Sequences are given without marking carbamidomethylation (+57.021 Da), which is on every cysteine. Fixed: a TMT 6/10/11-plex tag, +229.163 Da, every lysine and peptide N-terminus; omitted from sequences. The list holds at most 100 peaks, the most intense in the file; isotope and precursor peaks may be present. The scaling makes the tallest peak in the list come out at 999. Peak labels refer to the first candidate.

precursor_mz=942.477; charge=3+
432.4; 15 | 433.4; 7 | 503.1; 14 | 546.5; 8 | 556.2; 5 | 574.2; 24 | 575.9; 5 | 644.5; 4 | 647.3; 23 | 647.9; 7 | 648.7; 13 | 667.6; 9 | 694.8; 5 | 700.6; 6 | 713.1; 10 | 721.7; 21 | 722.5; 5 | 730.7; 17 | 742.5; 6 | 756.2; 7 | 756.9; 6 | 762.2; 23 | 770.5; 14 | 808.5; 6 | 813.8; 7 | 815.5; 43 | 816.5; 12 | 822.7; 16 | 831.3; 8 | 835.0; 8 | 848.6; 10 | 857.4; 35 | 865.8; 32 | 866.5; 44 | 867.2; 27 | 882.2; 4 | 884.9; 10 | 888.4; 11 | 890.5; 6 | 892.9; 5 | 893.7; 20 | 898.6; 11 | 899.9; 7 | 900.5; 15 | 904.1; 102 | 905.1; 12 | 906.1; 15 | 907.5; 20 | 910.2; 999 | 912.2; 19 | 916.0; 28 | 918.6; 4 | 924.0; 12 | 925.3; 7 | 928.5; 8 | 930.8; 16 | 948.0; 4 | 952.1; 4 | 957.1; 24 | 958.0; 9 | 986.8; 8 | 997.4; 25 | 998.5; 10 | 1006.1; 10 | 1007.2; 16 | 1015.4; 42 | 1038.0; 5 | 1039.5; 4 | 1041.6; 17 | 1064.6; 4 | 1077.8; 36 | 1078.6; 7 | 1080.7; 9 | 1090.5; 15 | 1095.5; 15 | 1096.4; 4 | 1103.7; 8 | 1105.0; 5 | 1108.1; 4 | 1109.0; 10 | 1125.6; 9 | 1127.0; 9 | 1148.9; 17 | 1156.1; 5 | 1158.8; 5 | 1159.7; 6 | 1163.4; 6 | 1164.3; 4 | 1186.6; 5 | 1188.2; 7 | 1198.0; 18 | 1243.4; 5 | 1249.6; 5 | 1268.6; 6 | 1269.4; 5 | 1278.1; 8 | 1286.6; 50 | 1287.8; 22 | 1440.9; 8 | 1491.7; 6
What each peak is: 647.3: y4 | 815.5: y6 | 1015.4: y8 | 1286.6: y11 | 866.5: y13++ | 574.2: b4 | 721.7: b11-H3PO4++ | 957.1: b16-H3PO4++ | 910.2: p-H3PO4+++ | 816.5: y6 13C | 1287.8: y11 13C
ID: SDAAPAAS(ph)DSKPSSAEPAPSSK, more likely than not; or SDAAPAASDS(ph)KPSSAEPAPSSK, less likely
The site of the modification is ambiguous.
Protein's organism: Mus musculus; Precursor neutral mass: 2824.409 Da

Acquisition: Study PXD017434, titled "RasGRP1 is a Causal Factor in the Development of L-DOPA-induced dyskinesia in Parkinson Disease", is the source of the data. Biological source: Mus musculus. Sample conditions: material: striatum; treatment: L-DOPA; extract: phosphopeptide enrichment (Fe-NTA). Enzyme: trypsin. Instrument used: Orbitrap Fusion. Fragmentation used: CID. Fragment masses are of low resolution, good to about 0.5 m/z.